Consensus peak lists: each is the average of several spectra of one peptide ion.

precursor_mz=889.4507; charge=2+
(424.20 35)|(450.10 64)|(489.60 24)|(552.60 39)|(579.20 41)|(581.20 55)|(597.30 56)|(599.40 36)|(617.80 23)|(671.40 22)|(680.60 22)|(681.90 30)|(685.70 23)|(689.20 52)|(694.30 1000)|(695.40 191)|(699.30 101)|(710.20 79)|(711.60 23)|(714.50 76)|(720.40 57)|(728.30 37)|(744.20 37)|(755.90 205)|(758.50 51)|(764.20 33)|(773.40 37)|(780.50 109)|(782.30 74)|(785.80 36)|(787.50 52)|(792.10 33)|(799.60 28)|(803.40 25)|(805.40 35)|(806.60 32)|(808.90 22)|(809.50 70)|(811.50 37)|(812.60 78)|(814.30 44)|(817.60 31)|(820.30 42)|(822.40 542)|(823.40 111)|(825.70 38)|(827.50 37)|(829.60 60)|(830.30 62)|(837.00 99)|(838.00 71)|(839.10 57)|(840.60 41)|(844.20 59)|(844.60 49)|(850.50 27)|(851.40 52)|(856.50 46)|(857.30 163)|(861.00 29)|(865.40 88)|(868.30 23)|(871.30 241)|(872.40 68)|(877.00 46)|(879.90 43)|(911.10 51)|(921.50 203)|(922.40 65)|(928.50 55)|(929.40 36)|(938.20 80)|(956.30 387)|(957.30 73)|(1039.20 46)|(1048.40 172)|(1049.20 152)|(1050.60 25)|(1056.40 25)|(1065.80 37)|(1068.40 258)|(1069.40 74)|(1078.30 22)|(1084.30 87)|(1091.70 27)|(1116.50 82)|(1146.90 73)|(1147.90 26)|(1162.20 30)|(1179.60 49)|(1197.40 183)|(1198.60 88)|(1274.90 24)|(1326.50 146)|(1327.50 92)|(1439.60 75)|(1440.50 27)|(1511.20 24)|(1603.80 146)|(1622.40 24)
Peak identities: a5 at 424.20; y3 at 450.10; y4-18 at 579.20; b6 at 581.20; y4 at 597.30; y5 at 694.30; y5 13C at 695.40; b7 at 710.20; y12^2 at 755.90; y6 at 822.40; y6 13C at 823.40; b8 at 857.30; y7 at 921.50; y7 13C at 922.40; b9 at 956.30; b9 13C at 957.30; y8 at 1068.40; y8 13C at 1069.40; b10 at 1084.30; y9 at 1197.40; y9 13C at 1198.60; y10 at 1326.50; y10 13C at 1327.50; y11 at 1439.60; y11 13C at 1440.50; b14 at 1603.80
Candidate: GPIALEEFVKPFC[Carbamidomethyl]DR, secure, 99%
Molecular formula: C81H124N20O23S
Calculated monoisotopic mass: 1776.8869 Da
Share of listed intensity explained: 54%
Backbone bonds with an ion: 11 of 14
Taxon: Schizosaccharomyces pombe
Order taken from the database: G1-I3, C13-D14

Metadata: Species sampled: Schizosaccharomyces pombe. The method of fragmentation was CID. MS2 resolution: low (0.5 m/z tolerance).